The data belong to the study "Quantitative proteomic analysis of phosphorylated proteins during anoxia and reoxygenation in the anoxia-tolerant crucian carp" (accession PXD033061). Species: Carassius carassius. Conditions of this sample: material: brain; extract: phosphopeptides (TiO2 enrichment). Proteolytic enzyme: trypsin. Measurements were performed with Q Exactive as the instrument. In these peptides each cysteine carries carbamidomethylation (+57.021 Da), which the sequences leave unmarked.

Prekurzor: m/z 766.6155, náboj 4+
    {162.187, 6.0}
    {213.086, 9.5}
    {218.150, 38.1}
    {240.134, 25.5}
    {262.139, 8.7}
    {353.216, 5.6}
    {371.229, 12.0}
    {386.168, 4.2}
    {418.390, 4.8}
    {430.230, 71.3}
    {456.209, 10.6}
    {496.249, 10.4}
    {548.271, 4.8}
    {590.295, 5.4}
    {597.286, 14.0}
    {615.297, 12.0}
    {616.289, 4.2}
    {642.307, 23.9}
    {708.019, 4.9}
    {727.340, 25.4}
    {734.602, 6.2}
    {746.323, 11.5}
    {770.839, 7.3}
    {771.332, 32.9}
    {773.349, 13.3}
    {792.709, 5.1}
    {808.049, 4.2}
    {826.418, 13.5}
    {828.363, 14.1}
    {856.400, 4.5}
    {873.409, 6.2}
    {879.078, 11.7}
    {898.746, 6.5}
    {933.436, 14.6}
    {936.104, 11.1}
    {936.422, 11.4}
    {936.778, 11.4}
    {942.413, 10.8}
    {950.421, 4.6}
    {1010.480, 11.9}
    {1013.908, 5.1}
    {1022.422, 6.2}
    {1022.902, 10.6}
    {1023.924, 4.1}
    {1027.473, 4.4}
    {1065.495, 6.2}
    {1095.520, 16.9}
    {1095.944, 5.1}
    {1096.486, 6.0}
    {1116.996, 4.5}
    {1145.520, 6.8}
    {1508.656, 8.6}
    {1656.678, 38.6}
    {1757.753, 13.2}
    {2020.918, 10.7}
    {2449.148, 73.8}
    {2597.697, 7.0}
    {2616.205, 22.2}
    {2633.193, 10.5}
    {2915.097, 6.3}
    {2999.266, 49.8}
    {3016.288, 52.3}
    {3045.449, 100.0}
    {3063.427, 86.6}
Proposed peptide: EKIEDPDDKKPEDWDKPENIPDPDAK
Est. probability: 90%
PTMs: none; Calculated monoisotopic mass: 3062.4357 Da; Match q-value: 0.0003; From protein: Calreticulin (LOC113069841, A0A6P6MQ24); Location: 224-249; Observed mass: 3062.433 Da; Stretches of unproven order: E1-K2, E4-D5, P6-D8, P11-K16, P17-I20, P21-D22, P23-D24, A25-K26
Assignments: 3063.427 [prec] | 2449.148 [y21] | 430.230 [y4] | 218.150 [y2] | 771.332 [int(PEDWDK)] | 240.134 [b2-H2O] | 642.307 [y6] | 2616.205 [b22-H2O] | 1095.520 [y10] | 933.436 [y16 2+] | 597.286 [b5-H2O] | 371.229 [b3] | 615.297 [b5] | 936.104 [y24 3+] | 942.413 [b8] | 456.209 [int(PDDK)] | 353.216 [b3-H2O] | 708.019 [y18 3+] | 548.271 [y10 2+] | 808.049 [b20 3+]